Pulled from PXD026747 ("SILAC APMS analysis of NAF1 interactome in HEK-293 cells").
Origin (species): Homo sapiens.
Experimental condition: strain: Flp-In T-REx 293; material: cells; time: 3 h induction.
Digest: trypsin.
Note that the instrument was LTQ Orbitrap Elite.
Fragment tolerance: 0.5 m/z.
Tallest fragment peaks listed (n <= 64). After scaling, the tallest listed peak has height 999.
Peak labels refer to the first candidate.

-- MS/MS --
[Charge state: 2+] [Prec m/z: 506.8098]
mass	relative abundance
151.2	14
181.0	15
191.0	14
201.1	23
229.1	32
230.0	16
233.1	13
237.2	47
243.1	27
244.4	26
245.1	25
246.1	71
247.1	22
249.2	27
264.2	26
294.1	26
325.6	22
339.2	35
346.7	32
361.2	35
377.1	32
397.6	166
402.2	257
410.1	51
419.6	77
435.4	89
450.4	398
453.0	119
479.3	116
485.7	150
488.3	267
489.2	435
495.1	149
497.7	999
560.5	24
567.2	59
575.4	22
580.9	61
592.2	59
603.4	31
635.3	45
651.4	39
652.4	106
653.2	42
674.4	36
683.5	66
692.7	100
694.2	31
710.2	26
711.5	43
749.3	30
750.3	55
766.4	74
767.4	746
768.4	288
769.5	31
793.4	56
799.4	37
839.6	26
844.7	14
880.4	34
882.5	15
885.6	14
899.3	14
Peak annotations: 151.2 is y1; 339.2 is y3; 410.1 is y4; 652.4 is y6; 767.4 is y7; 450.4 is y8 2+; 246.1 is b2; 361.2 is b3; 603.4 is b5; 674.4 is b6; 635.3 is y6-NH3; 749.3 is y7-H2O; 750.3 is y7-NH3; 229.1 is b2-NH3; 497.7 is parent-H2O 2+; 653.2 is y6 isotope; 768.4 is y7 isotope
Candidate: LK[Label:2H(4)]DELASTK[Label:2H(4)], probability 99%
PTMs: a SILAC label on K2 and a SILAC label on K9
Calculated monoisotopic mass: 1011.6052 Da
Mass error: -0.1 ppm
Share of listed intensity explained: 50%
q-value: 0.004
Species: Homo sapiens
Observed mass: 1011.605 Da
Stretches of unproven order: E4-L5, S7-T8